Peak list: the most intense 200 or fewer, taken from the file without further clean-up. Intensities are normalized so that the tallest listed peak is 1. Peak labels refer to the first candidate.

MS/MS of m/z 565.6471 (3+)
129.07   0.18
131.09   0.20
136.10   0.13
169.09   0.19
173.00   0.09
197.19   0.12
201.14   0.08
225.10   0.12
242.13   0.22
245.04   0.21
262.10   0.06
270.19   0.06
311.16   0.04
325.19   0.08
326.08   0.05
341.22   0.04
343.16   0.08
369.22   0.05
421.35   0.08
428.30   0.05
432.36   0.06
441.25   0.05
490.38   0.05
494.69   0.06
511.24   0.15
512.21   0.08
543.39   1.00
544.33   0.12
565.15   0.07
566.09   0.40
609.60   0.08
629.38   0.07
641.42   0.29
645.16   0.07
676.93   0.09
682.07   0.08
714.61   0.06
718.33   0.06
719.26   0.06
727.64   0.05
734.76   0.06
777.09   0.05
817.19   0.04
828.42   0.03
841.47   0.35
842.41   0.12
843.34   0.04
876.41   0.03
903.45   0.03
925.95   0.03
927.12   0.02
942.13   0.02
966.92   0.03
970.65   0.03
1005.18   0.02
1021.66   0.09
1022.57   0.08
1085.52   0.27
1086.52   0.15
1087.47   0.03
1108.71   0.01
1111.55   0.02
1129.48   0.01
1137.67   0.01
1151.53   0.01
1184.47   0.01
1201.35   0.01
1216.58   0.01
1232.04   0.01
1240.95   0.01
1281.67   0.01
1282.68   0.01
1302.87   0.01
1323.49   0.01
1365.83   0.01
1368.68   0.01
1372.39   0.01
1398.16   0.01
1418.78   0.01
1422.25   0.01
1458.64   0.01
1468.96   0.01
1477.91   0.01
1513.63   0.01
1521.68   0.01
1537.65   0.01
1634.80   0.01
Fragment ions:
225.10	b2-17
242.13	b2
325.19	b3-18
343.16	b3
421.35	y7^2
494.69	y8^2
511.24	b5
543.39	y9^2
629.38	y5
641.42	y11^2
676.93	y12^2
718.33	y13-18^2
727.64	y13^2
841.47	y7
842.41	y7 13C
1085.52	y9
1086.52	y9 13C
1281.67	y11
1282.68	y11 13C
Interpretation: LQTAPVPM[+15.9949]PDLKNVR (prob. 0.99)
Elemental formula: C74H127N21O22S | Monoisotopic mass: 1693.9185 Da | Cleavages seen: 8 of 14 | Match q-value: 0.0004 | From protein: Microtubule-associated protein tau (Mapt, P10637) | Position in protein: 535-549 | Taxon: Mus musculus | Precursor neutral mass: 1693.919 Da | Residues the ladder does not order: L1-Q2, P9-D10, L11-R15

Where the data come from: The sample under study is from Mus musculus. The digest was prepared with trypsin. Measured on Orbitrap Fusion (HCD). Fragment masses are of low resolution, good to about 0.5 m/z.